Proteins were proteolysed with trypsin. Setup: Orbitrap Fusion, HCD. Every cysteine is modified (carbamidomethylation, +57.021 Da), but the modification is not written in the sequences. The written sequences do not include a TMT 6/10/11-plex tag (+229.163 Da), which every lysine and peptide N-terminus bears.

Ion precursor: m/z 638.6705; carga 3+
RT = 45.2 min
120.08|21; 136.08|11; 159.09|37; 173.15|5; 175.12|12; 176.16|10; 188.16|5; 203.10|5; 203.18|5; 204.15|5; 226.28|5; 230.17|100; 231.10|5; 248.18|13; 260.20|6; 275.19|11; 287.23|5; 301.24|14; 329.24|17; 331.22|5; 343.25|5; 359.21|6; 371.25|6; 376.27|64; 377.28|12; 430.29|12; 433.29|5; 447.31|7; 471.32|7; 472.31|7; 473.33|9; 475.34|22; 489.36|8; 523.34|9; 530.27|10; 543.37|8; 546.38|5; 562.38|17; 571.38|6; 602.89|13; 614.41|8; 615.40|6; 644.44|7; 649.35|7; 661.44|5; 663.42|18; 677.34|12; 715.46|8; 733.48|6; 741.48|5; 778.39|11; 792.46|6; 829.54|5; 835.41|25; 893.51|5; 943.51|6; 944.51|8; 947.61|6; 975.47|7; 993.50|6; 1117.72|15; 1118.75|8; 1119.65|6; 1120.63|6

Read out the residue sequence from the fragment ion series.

In neutral form, the 3+ precursor at m/z 638.6705 has a mass of 1912.990 Da.

y-ion ladder, read starting at the C-terminus, from H2O plus a proton (19.018):
y1 376.27: +357.25 = K(+229.16)
y2 475.34: +99.07 = V
y3 562.38: +87.04 = S
y4 663.42: +101.04 = T
y5 792.46: +129.04 = E
y6 893.51: +101.05 = T
Remainder from the last y ion to MH+: 1020.49 = a stretch that the mass alone does not identify

Stepping through the b ions from the N-terminus, beginning from a proton (1.007):
b1 359.21: +358.20 = E with the terminal +229.16
b3 530.27: +171.06 = possibly G + N
b4 677.34: +147.07 = F
b5 778.39: +101.05 = T
b6 835.41: +57.02 = G

b 835.41 plus y 893.51 differs from the neutral mass plus two protons by 186.08 = W

That gives E[171.06]FTGWTETSVK; these steps do not settle the rest.

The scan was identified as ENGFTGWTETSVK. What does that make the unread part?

The gap of 171.06 is NG, calculated 171.064.
The peptide's calculated mass is 1912.994 Da.

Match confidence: confident, 99%
Explained peaks: 120.08 imm(F); 159.09 imm(W); 230.17 whole tag; 331.22 a1; 359.21 b1; 376.27 y1; 475.34 y2; 530.27 b3; 562.38 y3; 649.35 a4; 663.42 y4; 677.34 b4; 778.39 b5; 792.46 y5; 835.41 b6; 893.51 y6